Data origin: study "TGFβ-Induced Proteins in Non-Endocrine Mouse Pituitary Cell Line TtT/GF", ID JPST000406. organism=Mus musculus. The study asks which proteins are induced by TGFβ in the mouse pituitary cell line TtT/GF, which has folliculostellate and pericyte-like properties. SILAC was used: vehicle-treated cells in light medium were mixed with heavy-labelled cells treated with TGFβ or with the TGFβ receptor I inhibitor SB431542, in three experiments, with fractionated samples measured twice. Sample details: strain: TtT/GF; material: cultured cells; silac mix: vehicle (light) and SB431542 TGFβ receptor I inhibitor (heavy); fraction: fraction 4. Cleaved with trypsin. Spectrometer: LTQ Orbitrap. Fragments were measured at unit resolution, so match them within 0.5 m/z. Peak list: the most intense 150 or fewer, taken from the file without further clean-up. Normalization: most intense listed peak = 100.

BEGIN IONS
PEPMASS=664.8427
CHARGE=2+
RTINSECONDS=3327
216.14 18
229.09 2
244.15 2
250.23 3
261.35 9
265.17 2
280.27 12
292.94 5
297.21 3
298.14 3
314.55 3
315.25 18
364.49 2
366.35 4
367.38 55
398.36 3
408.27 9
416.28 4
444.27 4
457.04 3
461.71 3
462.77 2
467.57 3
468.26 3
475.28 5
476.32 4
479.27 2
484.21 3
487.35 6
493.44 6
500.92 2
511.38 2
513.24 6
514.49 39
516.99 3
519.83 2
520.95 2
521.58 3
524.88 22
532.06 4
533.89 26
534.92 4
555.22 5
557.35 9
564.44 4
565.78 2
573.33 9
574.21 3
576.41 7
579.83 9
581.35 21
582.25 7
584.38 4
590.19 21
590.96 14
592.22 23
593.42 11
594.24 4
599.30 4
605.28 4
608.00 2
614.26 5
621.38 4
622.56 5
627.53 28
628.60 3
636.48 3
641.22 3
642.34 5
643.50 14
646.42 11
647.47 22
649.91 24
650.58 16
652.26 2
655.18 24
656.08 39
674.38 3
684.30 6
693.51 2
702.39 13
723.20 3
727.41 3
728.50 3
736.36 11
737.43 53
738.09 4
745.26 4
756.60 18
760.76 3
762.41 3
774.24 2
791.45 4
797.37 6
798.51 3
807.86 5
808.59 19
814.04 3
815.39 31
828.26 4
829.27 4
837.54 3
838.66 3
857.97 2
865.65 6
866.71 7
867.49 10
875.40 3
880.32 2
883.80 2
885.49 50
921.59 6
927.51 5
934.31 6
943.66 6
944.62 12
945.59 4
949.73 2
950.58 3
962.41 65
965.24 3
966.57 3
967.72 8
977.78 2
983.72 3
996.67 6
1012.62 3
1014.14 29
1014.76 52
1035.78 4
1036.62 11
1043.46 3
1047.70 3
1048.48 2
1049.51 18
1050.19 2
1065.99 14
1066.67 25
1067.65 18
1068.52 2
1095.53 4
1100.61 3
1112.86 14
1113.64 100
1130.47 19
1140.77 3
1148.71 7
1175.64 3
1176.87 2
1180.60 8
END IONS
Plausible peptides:
* SQVEEELFSVR(+6) [99%]
PTMs: a heavy SILAC label on R11; Formula: C51[13C]6H91N15O21; Calculated mass: 1327.6715 Da; Intensity explained: 43%; Backbone bonds with an ion: 9 of 10; Source protein: Plectin (Plec, Q9QXS1); Location: 2369-2379; Organism: Mus musculus; Measured neutral mass: 1327.671 Da; Stretches of unproven order: S1-Q2
Fragment assignments: 216.14: b(2)+; 280.27: y(2)+; 297.21: b(3)-H2O+; 315.25: b(3)+; 367.38: y(3)+; 416.28: a(4)+; 444.27: b(4)+; 514.49: y(4)+; 557.35: y(9)++; 573.33: b(5)+; 574.21: b(5)+ iso1; 627.53: y(5)+; 628.60: y(5)+ iso1; 656.08: parent-H2O++; 702.39: b(6)+; 756.60: y(6)+; 815.39: b(7)+; 867.49: y(7)-H2O+; 885.49: y(7)+; 944.62: b(8)-H2O+; 962.41: b(8)+; 1014.76: y(8)+; 1049.51: b(9)+; 1113.64: y(9)+; 1130.47: b(10)-H2O+; 1148.71: b(10)+